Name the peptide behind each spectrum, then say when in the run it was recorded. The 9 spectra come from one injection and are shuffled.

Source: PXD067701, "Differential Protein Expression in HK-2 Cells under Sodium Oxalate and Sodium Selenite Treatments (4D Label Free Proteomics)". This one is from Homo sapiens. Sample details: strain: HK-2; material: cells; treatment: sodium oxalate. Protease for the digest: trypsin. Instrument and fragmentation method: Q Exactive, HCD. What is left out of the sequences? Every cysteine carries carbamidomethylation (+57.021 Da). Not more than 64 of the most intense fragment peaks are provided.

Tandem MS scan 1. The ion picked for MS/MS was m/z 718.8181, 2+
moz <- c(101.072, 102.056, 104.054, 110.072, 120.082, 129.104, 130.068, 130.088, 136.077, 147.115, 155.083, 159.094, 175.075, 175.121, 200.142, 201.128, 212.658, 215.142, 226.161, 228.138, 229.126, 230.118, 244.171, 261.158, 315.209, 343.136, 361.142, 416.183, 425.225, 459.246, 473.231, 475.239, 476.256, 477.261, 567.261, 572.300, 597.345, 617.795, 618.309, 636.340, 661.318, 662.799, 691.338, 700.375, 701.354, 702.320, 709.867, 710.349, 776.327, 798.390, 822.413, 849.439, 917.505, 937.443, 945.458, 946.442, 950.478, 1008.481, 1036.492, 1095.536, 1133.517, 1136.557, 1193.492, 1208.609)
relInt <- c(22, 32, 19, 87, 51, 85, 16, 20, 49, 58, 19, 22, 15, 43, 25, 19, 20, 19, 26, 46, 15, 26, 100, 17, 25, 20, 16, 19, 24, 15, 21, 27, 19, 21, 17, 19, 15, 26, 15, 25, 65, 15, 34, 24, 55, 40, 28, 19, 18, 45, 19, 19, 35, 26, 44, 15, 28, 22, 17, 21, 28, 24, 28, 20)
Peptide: DSTGMFHWCAPK
Probability correct: 99%
Fragment matches: 104.05 immonium M, 110.07 immonium H, 120.08 immonium F, 129.10 y1-H2O, 130.09 y1-NH3, 147.12 y1, 159.09 immonium W, 175.08 a2, 244.17 y2, 315.21 y3, 343.14 b4-H2O, 361.14 b4, 416.18 int(MFH), 473.23 y7++, 475.24 y4, 567.26 y9++, 617.80 y10++, 661.32 y5, 798.39 y6, 945.46 y7, 1133.52 y9
Retention time: 42.1 min

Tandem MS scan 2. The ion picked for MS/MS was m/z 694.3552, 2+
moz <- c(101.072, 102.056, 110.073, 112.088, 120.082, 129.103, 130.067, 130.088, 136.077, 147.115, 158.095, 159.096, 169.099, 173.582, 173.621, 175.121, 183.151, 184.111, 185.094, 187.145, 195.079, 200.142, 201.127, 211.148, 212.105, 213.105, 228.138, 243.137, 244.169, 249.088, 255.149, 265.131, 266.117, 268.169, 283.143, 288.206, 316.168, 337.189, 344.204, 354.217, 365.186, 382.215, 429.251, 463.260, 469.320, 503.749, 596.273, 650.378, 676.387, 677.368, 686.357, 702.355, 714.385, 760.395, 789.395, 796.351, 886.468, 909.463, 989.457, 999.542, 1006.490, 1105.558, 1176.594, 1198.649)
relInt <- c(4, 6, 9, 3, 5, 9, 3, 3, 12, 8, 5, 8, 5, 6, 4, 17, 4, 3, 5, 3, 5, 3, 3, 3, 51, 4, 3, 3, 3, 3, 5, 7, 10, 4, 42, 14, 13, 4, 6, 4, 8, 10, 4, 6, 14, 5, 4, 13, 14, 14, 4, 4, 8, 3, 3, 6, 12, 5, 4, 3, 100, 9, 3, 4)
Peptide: NPAVPLAENFCR
Probability correct: 99%
Fragment matches: 102.06 immonium E, 112.09 immonium R-NH3, 120.08 immonium F, 158.10 y1-NH3, 169.10 int(PA), 175.12 y1, 183.15 int(PL-CO), 184.11 a2, 195.08 b2-NH3, 211.15 int(PL), 212.11 b2, 255.15 a3, 265.13 b3-H2O, 266.12 b3-NH3, 268.17 int(PAV), 283.14 b3, 354.22 a4, 365.19 b4-NH3, 382.22 b4, 503.75 y8++, 596.27 y4, 796.35 y6, 989.46 y8-NH3, 1006.49 y8, 1105.56 y9, 1176.59 y10
Retention time: 47.0 min

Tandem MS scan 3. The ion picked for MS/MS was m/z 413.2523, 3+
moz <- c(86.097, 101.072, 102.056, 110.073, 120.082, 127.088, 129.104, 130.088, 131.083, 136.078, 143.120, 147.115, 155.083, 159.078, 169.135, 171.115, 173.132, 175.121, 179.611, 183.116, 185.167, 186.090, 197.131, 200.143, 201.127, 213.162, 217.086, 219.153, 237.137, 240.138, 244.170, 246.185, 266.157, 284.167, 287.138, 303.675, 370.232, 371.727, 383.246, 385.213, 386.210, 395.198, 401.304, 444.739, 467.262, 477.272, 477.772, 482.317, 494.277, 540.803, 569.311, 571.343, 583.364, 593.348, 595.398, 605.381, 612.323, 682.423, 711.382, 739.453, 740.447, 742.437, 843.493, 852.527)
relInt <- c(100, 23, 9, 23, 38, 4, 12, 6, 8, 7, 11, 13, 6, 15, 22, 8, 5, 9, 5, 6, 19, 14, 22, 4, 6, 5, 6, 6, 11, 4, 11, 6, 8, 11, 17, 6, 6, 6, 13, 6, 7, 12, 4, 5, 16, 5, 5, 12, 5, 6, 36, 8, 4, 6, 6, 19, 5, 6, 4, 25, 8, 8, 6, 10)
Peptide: TGQVLGSLVHVK
Probability correct: 99%
Fragment matches: 86.10 immonium L/I, 101.07 immonium Q, 110.07 immonium H, 129.10 y1-H2O, 130.09 y1-NH3, 131.08 a2, 147.12 y1, 159.08 b2, 246.19 y2, 287.14 b3, 370.23 y7++, 383.25 y3, 386.21 b4, 482.32 y4, 595.40 y5, 682.42 y6, 739.45 y7, 852.53 y8
Retention time: 32.7 min

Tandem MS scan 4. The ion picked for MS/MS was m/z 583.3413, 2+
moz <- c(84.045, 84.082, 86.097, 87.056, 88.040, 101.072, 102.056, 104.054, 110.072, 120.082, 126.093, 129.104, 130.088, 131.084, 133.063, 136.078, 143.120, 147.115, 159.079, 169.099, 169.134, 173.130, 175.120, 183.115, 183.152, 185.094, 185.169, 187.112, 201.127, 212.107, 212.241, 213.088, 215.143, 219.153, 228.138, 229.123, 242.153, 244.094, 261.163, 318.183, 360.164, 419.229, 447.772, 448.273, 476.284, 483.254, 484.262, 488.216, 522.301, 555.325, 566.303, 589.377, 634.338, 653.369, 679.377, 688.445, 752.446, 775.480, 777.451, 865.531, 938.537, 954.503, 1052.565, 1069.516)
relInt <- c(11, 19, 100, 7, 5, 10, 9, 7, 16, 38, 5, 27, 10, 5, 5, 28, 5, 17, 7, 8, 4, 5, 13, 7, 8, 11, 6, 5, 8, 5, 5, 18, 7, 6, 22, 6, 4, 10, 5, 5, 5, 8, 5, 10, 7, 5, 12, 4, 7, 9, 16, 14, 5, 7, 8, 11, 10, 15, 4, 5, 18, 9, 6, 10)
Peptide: INYSVILSTR
Probability correct: 99%
Fragment matches: 86.10 immonium L/I, 87.06 immonium N, 136.08 immonium Y, 175.12 y1, 228.14 b2, 476.28 y4, 589.38 y5, 688.45 y6, 775.48 y7, 938.54 y8, 1052.57 y9
Retention time: 53.5 min

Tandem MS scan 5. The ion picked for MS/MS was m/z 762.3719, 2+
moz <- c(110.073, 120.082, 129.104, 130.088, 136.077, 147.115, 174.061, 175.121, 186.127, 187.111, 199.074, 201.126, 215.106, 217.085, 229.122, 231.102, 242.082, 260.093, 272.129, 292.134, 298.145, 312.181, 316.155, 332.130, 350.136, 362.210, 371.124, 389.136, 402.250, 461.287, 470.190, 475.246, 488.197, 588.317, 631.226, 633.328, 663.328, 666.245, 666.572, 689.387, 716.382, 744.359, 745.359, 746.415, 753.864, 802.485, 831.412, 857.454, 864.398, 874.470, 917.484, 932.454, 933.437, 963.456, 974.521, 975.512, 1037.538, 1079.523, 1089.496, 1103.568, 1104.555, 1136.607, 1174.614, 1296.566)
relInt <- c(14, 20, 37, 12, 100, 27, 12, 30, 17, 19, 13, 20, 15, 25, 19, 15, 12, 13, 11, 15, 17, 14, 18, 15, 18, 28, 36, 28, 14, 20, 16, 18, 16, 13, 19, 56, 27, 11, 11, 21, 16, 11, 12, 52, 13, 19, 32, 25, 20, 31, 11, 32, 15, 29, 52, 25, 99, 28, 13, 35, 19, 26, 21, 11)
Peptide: EGYAEGDLTLYHR
Probability correct: 99%
Fragment matches: 110.07 immonium H, 136.08 immonium Y, 175.12 y1, 292.13 int(GYA), 312.18 y2, 332.13 b3-H2O, 350.14 b3, 475.25 y3, 588.32 y4, 689.39 y5, 753.86 parent-NH3++, 917.48 y7, 974.52 y8, 1103.57 y9, 1174.61 y10
Retention time: 26.0 min

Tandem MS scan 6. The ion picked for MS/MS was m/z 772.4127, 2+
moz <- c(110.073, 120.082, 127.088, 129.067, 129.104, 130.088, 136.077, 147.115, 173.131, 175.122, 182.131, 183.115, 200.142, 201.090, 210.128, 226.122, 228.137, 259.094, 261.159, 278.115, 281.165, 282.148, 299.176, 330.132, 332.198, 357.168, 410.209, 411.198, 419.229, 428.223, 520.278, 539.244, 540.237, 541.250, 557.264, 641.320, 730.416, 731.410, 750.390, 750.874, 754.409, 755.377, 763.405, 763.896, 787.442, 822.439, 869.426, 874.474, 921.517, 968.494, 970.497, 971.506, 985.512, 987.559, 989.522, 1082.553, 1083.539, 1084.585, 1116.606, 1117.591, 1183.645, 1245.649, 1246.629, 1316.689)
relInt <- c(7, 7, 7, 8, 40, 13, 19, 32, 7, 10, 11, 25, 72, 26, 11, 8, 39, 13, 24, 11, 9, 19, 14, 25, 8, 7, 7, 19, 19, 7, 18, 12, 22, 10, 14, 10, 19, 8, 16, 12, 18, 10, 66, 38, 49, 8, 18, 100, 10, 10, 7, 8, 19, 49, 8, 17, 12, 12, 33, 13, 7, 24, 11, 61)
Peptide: QVAEEISGPLTSANK
Probability correct: 99%
Fragment matches: 129.10 y1-H2O, 130.09 y1-NH3, 147.12 y1, 200.14 a2, 201.09 int(AE), 210.13 b2-H2O, 228.14 b2, 259.09 int(EE), 261.16 y2, 281.17 b3-H2O, 282.15 b3-NH3, 299.18 b3, 330.13 int(AEE), 332.20 y3, 410.21 b4-H2O, 411.20 b4-NH3, 419.23 y4, 428.22 b4, 520.28 y5, 540.24 b5-NH3, 557.26 b5, 730.42 y7, 763.41 parent-H2O++, 763.90 parent-NH3++, 787.44 y8, 874.47 y9, 987.56 y10, 1116.61 y11, 1245.65 y12, 1316.69 y13
Retention time: 29.4 min

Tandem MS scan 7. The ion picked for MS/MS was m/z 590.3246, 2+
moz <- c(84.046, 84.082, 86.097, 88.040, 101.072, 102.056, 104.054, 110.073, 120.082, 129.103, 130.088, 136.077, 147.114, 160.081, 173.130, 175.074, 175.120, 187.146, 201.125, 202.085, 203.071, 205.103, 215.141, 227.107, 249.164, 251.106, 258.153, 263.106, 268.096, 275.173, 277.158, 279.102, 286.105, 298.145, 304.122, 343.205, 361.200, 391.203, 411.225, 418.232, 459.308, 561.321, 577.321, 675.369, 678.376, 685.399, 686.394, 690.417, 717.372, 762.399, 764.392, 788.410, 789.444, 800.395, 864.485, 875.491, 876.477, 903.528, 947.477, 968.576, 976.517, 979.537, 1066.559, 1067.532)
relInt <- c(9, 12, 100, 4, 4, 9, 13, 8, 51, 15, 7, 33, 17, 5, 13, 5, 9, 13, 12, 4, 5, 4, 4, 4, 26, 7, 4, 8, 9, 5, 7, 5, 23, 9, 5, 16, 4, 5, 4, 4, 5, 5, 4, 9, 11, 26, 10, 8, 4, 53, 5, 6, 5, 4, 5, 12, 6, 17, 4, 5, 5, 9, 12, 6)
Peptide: ISDSVFLEAAK
Probability correct: 99%
Fragment matches: 84.05 immonium E-H2O, 84.08 immonium K-NH3, 86.10 immonium L/I, 88.04 immonium D, 102.06 immonium E, 120.08 immonium F, 129.10 y1-H2O, 130.09 y1-NH3, 147.11 y1, 173.13 a2, 201.13 b2, 298.15 b3-H2O, 418.23 y4, 678.38 y6, 762.40 b7, 864.49 y8, 1066.56 y10
Retention time: 47.7 min

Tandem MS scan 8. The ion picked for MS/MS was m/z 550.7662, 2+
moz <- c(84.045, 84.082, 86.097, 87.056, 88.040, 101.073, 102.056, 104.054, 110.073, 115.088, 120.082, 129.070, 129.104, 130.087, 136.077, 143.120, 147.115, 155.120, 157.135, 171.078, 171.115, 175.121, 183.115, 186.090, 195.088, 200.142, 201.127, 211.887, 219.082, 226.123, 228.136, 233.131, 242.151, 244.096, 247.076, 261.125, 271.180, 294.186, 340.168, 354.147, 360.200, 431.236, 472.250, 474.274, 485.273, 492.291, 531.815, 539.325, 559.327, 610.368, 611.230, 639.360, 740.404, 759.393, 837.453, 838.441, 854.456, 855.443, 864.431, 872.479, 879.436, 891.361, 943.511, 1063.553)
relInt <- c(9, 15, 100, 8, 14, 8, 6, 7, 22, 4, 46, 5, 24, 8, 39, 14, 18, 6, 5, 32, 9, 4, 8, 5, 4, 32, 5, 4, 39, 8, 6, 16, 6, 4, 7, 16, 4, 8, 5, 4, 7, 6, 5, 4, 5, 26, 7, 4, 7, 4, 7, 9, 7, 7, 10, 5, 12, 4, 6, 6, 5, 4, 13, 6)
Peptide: DMNTFPTFK
Probability correct: 99%
Fragment matches: 84.08 immonium K-NH3, 87.06 immonium N, 88.04 a1, 104.05 immonium M, 120.08 immonium F, 129.10 y1-H2O, 130.09 y1-NH3, 147.12 y1, 219.08 a2, 247.08 b2, 294.19 y2, 474.27 y4-H2O, 492.29 y4, 639.36 y5, 740.40 y6, 854.46 y7
Retention time: 50.8 min

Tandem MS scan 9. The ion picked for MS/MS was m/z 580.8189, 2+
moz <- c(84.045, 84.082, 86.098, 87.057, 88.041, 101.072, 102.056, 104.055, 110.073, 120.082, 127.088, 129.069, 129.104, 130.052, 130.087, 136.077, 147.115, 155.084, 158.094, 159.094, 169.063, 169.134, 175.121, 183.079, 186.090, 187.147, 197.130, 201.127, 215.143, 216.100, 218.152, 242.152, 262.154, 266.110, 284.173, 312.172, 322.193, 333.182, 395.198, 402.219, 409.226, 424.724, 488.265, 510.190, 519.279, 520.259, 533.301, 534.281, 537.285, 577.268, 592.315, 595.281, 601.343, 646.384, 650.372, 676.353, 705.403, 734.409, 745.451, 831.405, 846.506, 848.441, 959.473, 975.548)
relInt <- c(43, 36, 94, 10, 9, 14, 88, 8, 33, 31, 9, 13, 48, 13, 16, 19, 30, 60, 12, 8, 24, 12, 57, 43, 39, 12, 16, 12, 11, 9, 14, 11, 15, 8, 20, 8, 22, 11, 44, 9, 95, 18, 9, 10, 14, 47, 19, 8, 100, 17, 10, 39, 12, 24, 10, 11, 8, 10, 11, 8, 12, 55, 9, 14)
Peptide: GQETVITVDAK
Probability correct: 99%
Fragment matches: 84.05 immonium E-H2O, 84.08 immonium K-NH3, 86.10 immonium L/I, 88.04 immonium D, 101.07 immonium Q, 102.06 immonium E, 129.10 y1-H2O, 130.09 y1-NH3, 147.12 y1, 158.09 a2, 169.06 b2-NH3, 186.09 b2, 201.13 y2-NH3, 218.15 y2, 333.18 y3, 533.30 y5, 646.38 y6, 745.45 y7, 846.51 y8, 975.55 y9
Retention time: 21.9 min